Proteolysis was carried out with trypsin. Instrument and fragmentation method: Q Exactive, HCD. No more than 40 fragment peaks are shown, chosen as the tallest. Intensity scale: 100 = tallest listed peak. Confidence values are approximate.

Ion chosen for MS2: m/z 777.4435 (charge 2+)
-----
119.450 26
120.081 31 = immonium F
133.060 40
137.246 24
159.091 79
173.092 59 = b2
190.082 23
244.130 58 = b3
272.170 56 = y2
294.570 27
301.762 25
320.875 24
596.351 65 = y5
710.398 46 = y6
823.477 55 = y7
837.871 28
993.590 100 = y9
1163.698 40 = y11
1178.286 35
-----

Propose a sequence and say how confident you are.
TAAFGIGLLNPINPR
Estimated probability: 99%
Close rivals: -